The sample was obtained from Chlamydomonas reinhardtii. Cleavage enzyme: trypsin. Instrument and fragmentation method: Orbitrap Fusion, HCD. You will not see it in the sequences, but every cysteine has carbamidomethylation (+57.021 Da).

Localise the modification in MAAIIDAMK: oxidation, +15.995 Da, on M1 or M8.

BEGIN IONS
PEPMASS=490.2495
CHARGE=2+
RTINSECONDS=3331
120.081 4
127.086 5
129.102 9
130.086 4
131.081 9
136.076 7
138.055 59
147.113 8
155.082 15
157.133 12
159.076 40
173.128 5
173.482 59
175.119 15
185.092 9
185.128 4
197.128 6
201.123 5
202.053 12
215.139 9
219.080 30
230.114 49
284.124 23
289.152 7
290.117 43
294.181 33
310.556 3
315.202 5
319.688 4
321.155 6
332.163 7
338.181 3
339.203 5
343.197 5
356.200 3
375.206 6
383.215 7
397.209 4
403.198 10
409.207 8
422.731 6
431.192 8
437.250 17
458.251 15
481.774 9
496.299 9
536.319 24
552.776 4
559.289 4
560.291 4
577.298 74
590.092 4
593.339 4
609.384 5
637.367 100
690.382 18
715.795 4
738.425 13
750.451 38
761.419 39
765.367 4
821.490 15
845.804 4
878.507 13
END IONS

The peptide is M[Oxidation]AAIIDAMK, with the modification on M1. The ions b3 at 290.117, y5 at 577.298 and y7 at 761.419 fit M1 and not M8.

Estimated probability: 85%
Explained peaks: 129.102 is y1-H2O | 130.086 is y1-NH3 | 147.113 is y1 | 155.082 is b2-CH4SO | 219.080 is b2 | 289.152 is y5^2 | 290.117 is b3 | 332.163 is y3-NH3 | 339.203 is b4-CH4SO | 375.206 is a4 | 403.198 is b4 | 431.192 is internal-IDAM | 458.251 is p-CH4SO^2 | 559.289 is y5-H2O | 577.298 is y5 | 690.382 is y6 | 761.419 is y7